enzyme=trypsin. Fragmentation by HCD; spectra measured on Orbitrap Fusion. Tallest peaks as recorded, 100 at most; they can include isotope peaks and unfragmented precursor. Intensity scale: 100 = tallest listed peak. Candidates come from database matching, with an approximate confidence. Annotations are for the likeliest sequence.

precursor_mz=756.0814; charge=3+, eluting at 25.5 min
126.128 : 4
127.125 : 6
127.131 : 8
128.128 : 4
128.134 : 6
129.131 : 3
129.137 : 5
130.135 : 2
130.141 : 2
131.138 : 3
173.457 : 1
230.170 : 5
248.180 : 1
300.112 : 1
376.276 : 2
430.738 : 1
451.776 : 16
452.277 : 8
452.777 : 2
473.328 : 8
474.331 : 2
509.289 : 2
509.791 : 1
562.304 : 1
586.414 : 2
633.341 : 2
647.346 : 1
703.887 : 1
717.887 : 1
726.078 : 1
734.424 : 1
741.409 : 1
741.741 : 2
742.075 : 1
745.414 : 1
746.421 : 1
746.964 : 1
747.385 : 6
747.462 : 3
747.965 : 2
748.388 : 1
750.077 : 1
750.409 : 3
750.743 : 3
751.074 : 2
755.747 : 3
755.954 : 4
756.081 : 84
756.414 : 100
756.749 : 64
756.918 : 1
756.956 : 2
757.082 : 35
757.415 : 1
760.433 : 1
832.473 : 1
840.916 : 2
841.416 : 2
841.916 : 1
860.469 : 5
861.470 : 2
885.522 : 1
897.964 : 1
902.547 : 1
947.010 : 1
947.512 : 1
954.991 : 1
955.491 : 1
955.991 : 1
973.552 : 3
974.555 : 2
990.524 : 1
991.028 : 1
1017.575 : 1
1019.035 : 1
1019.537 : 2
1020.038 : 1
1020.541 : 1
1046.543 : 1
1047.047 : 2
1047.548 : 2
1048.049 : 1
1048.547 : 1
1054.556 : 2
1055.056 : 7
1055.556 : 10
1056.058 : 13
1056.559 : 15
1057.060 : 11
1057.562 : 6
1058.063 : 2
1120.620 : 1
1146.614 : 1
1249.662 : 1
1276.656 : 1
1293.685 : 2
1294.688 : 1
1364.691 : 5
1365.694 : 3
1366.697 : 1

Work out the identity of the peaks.
mz,ion
376.276,y1 +K(tmt)
473.328,y2 +P
586.414,y3 +I
902.547,y5 +C(cam)R
451.776,y5 2+
1017.575,y6 +D
509.289,y6 2+
1146.614,y7 +E
1293.685,y8 +F
647.346,y8 2+
703.887,y9 2+ +I
760.433,y10 2+ +L
947.010,y14 2+
990.524,y15 2+ +S
562.304,b4
633.341,b5 +A
747.385,b6 +N
860.469,b7 +L
973.552,b8 +I
1120.620,b9 +F
1249.662,b10 +E
1364.691,b11 +D
840.916,b13 2+ +C(cam)R
885.522,y5-NH3
1276.656,y8-NH3
832.473,a7
750.077,prec-H2O 3+
750.409,prec-NH3 3+
756.081,prec 3+
230.170,intact tag
126.128,reporter ion
127.125,reporter ion
127.131,reporter ion
128.128,reporter ion
128.134,reporter ion
129.131,reporter ion
129.137,reporter ion
130.135,reporter ion
130.141,reporter ion
131.138,reporter ion
452.277,y5 2+ isotope
452.777,y5 2+ 2nd isotope
474.331,y2 isotope
509.791,y6 2+ isotope
748.388,b6 isotope
750.743,prec-NH3 3+ isotope
751.074,prec-NH3 3+ 2nd isotope
756.414,prec 3+ isotope
756.749,prec 3+ 2nd isotope
757.082,prec 3+ 3rd isotope
841.416,b13 2+ isotope
841.916,b13 2+ 2nd isotope
861.470,b7 isotope
947.512,y14 2+ isotope
974.555,b8 isotope
991.028,y15 2+ isotope
1294.688,y8 isotope
1365.694,b11 isotope
1366.697,b11 2nd isotope

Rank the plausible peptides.
(tmt)-GSSTANLIFEDC(cam)RIPK(tmt) (prob. 0.99)

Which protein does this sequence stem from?
Short-chain specific acyl-CoA dehydrogenase, mitochondrial (ACADS, P16219), residues 235 to 250.

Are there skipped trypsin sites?
1, namely after R13.